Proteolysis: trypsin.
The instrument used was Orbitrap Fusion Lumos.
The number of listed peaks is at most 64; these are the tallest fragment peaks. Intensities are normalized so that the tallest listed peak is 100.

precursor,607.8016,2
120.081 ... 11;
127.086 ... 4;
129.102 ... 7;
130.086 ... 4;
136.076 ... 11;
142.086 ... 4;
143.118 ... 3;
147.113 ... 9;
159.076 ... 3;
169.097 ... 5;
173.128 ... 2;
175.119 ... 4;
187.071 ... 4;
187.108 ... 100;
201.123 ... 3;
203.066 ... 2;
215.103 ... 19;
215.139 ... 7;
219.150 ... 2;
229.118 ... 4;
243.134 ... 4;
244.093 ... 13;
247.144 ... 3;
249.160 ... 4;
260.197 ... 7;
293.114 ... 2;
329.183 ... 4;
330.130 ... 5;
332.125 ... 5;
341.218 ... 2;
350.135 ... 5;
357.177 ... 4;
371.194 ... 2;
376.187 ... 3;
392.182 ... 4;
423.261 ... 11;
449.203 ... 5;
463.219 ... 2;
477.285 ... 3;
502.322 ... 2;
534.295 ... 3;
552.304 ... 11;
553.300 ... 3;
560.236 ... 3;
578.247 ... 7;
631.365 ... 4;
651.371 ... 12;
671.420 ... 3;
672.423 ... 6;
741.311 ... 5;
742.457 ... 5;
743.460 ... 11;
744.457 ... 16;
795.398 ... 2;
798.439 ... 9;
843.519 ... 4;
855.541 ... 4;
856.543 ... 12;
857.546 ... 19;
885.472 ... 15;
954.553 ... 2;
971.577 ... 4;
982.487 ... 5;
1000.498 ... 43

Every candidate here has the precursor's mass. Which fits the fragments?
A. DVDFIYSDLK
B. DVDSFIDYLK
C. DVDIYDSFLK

Answer B: DVDSFIDYLK. The b and y ion matches total 6 for A, 9 for B and 6 for C.

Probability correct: 99%
Peak annotations:
immonium F	120.081
y1-H2O	129.102
y1-NH3	130.086
immonium Y	136.076
y1	147.113
a2	187.108
internal-ID-CO	201.123
internal-DS	203.066
b2	215.103
internal-ID	229.118
y2	260.197
b3	330.130
internal-DSF-H2O	332.125
internal-DSF	350.135
internal-FID	376.187
internal-IDY	392.182
y3	423.261
internal-VDSF	449.203
internal-DSFI	463.219
y5	651.371
y6	798.439
y7	885.472
y8-H2O	982.487
y8	1000.498